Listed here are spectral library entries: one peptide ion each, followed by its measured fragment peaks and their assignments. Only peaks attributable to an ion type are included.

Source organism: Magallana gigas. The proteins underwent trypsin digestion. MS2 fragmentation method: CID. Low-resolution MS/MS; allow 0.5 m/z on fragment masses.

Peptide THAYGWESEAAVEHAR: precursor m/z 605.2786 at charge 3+
239.1	12	b2
246.3	3	y2
306.3	2	y5^2+
310.2	6	b3
377.4	4	y7^2+
383.3	8	y3
473.2	2	b4
485.4	4	y9^2+
512.3	17	y4
513.4	3	y4 isotope
522.4	4	b9-H2O^2+
531.4	4	b9^2+
567.0	6	b10^2+
571.9	12	y15^3+
593.6	13	b11-H2O^2+
611.5	2	y5
671.6	12	y12^2+
682.5	13	y6
683.5	3	y6 isotope
752.9	18	y13^2+
753.5	22	y7
754.6	2	y7 isotope
788.7	100	y14^2+
845.4	5	b7
846.4	2	b7 isotope
882.4	3	y8
969.5	4	y9
970.5	2	y9 isotope
1061.5	2	b9
1062.5	2	b9 isotope
Match probability: 99%